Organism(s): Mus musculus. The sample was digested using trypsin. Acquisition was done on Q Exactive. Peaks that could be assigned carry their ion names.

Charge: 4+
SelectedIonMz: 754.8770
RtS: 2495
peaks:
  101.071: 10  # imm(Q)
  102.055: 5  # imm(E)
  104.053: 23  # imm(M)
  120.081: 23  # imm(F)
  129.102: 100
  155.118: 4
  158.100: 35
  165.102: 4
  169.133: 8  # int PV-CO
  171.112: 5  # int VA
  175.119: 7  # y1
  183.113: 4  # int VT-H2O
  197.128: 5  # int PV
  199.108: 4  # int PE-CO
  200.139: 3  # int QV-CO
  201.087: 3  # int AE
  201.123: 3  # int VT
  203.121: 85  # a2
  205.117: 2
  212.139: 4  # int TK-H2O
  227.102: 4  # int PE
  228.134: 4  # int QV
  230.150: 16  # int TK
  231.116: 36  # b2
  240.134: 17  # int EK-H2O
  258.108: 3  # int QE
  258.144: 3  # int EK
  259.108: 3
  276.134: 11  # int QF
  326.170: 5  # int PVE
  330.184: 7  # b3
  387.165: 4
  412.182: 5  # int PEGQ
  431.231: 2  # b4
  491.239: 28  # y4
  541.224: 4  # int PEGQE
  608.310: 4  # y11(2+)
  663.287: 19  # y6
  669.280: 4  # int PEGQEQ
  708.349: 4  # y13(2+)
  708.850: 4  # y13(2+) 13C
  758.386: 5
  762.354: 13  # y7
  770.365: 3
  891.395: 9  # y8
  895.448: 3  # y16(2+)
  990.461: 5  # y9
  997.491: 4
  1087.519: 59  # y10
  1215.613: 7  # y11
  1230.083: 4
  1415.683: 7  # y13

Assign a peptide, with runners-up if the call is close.
1. MVVTKPEGQEQFQVAEKPVEVGDGMQR 99%

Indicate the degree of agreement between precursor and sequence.
Computed m/z 754.8771, giving -0.2 ppm error.

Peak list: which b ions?
b2, b3 and b4.

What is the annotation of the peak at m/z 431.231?
m/z 431.231 is due to b4, that is, the first 4 residues (MVVT), charge 1+.

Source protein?
Inter alpha-trypsin inhibitor, heavy chain 4 (Itih4, A6X935), residues 591 to 617.